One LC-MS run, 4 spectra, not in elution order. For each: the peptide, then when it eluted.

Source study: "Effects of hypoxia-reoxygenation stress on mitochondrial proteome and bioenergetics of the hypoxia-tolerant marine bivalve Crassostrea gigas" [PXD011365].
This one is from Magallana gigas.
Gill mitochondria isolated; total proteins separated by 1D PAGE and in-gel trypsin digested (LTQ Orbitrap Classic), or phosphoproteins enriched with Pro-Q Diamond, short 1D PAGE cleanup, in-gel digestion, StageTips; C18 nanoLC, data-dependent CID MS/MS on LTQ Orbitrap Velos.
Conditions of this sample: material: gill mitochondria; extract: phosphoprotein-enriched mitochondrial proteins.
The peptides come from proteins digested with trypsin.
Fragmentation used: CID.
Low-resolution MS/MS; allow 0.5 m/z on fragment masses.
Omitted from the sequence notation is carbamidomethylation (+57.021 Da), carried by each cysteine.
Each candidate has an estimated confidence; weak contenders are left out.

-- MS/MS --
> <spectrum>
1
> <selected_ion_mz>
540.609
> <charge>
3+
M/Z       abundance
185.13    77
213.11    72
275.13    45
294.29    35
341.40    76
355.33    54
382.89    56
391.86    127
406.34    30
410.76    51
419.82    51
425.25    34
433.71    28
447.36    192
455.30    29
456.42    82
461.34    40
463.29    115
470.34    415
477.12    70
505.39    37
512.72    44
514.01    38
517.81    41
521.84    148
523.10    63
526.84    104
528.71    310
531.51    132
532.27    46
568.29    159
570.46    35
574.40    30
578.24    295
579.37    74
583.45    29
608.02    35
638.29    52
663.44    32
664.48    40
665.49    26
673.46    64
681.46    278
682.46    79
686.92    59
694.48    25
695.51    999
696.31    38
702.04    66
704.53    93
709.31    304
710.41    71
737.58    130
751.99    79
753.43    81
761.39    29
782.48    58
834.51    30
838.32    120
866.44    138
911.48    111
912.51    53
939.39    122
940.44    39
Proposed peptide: VINQLLTEMDGMGAK (99%)
Annotation: 695.51 (y13-H2O²⁺), 470.34 (y9²⁺), 709.31 (y7), 578.24 (y6), 681.46 (b6), 447.36 (b8-H2O²⁺), 568.29 (b5), 521.84 (b9²⁺), 737.58 (b14²⁺), 391.86 (b7²⁺), 939.39 (y9), 838.32 (y8), 463.29 (y5), 911.48 (b8), 526.84 (y10²⁺), 704.53 (y13²⁺), 456.42 (b8²⁺), 682.46 (b6 M+1), 185.13 (a2), 213.11 (b2), 710.41 (y7 M+1), 673.46 (b12²⁺), 782.48 (b7), 355.33 (y7²⁺), 912.51 (b8 M+1), 419.82 (y8²⁺), 275.13 (y3), 940.44 (y9 M+1), 663.44 (b6-H2O), 406.34 (y4), 583.45 (y11²⁺), 455.30 (b4)
Elution time: 110.8 minutes

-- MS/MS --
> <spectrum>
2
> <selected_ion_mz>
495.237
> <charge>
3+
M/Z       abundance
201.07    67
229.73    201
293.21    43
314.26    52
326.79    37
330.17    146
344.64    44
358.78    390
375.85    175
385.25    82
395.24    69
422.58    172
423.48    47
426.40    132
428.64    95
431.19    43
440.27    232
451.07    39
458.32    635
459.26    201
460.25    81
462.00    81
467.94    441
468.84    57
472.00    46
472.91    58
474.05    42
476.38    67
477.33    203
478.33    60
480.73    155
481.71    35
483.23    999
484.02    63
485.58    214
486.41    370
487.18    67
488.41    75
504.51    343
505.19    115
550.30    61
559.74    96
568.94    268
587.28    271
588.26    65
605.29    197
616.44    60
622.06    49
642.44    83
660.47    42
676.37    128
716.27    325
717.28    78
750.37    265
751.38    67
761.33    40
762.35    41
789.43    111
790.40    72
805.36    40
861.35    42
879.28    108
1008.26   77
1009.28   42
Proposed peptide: EAM[Oxidation]EKEYEPLTK (99%)
Annotation: 458.32 (y4), 358.78 (b6-H2O²⁺), 504.51 (y8²⁺), 716.27 (b6-H2O), 587.28 (y5 or b5-H2O), 568.94 (y9²⁺), 750.37 (y6), 229.73 (y4²⁺), 459.26 (y4 M+1), 605.29 (b5), 375.85 (y6²⁺), 330.17 (b3-H2O), 505.19 (b8-NH3²⁺ or b8-H2O²⁺), 559.74 (y9-H2O²⁺), 428.64 (y10³⁺), 642.44 (y10²⁺), 201.07 (b2), 751.38 (y6 M+1)
Elution time: 36.7 minutes

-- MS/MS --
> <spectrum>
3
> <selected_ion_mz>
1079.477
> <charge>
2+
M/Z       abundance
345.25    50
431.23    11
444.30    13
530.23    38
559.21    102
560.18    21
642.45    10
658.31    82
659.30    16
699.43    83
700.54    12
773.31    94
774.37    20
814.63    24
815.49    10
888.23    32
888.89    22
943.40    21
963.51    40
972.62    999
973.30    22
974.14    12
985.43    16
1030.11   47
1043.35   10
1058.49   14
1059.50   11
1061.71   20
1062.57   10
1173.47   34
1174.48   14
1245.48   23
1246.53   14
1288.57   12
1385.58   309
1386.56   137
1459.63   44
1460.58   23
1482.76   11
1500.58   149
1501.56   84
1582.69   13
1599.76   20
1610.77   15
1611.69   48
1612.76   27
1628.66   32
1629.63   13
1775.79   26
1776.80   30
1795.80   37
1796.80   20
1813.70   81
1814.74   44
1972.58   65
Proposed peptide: VDPAFQDPDDDEDGPSLPTK (99%)
Annotation: 972.62 (y18²⁺), 1385.58 (y13), 1500.58 (y14), 1386.56 (y13 M+1), 773.31 (b7), 1501.56 (y14 M+1), 699.43 (y7), 658.31 (b6), 1813.70 (b17), 345.25 (y3), 1611.69 (y15-NH3), 1030.11 (y19²⁺), 1814.74 (b17 M+1), 1459.63 (b13), 963.51 (y18-H2O²⁺), 530.23 (b5), 1795.80 (b17-H2O), 1173.47 (y11), 1628.66 (y15), 888.23 (y16²⁺), 1776.80 (y16 M+1), 1612.76 (y15-NH3 M+1), 1775.79 (y16), 1460.58 (b13 M+1), 943.40 (y9), 774.37 (b7 M+1), 985.43 (b9), 659.30 (b6 M+1), 1174.48 (y11 M+1), 1629.63 (y15 M+1), 700.54 (y7 M+1), 642.45 (y6)
Elution time: 86.2 minutes

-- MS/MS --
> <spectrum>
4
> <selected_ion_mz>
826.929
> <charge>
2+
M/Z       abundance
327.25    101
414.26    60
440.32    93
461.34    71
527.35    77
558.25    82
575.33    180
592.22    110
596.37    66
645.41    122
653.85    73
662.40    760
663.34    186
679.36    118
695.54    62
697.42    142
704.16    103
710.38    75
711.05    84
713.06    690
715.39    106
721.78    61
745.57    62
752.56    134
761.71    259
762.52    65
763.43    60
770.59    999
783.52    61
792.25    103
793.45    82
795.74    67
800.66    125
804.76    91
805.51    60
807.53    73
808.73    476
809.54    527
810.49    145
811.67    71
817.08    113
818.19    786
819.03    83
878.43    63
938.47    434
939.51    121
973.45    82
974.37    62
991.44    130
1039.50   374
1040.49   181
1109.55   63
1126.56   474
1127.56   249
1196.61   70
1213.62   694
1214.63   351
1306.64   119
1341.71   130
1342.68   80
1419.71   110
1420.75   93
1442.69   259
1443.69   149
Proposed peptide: LPTQSSTLYSNNISK (99%)
Annotation: 770.59 (y14²⁺), 818.19 (p-H2O²⁺), 662.40 (y6), 1213.62 (y11), 713.06 (y13-H2O²⁺), 1126.56 (y10), 938.47 (y8), 1039.50 (y9), 1214.63 (y11 M+1), 1442.69 (y13), 1127.56 (y10 M+1), 663.34 (y6 M+1), 1040.49 (y9 M+1), 575.33 (y5), 1443.69 (y13 M+1), 697.42 (b7-H2O), 991.44 (b9), 1341.71 (y12), 939.51 (y8 M+1), 1306.64 (b12), 1419.71 (b13), 715.39 (b7), 440.32 (b4), 1420.75 (b13 M+1), 558.25 (y5-NH3), 973.45 (b9-H2O), 1342.68 (y12 M+1), 527.35 (b5), 807.53 (y7-H2O), 461.34 (y4), 1196.61 (y11-NH3), 596.37 (b6-H2O), 1109.55 (y10-NH3), 721.78 (y13²⁺)
Elution time: 58.5 minutes